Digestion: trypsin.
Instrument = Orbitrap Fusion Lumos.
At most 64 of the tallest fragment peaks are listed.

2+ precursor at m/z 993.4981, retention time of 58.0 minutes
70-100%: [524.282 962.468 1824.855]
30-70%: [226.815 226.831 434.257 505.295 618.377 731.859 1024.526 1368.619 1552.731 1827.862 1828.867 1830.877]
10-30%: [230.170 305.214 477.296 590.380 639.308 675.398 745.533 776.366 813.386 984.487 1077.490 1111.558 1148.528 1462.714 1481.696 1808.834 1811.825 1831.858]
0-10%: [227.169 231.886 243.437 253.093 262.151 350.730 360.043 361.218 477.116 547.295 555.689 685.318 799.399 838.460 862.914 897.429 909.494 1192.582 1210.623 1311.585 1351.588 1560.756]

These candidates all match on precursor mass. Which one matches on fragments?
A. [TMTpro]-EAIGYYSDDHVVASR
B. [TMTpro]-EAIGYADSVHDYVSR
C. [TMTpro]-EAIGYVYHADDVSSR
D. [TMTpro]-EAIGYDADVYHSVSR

It's B: [TMTpro]-EAIGYADSVHDYVSR.

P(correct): 0.99
What each peak is: [(253.09, "int HD"), (262.15, "y2"), (305.21, "whole tag"), (361.22, "y3"), (434.26, "b1"), (477.30, "a2"), (505.30, "b2"), (524.28, "y4"), (590.38, "a3"), (618.38, "b3"), (639.31, "y5"), (675.40, "b4"), (731.86, "b11^2"), (776.37, "y6"), (813.39, "b12^2"), (838.46, "b5"), (862.91, "b13^2"), (897.43, "b14-H2O^2"), (909.49, "b6"), (962.47, "y8"), (984.49, "parent-H2O^2"), (1024.53, "b7"), (1077.49, "y9"), (1111.56, "b8"), (1148.53, "y10"), (1210.62, "b9"), (1311.59, "y11"), (1351.59, "y12-NH3"), (1368.62, "y12"), (1462.71, "b11"), (1481.70, "y13"), (1552.73, "y14")]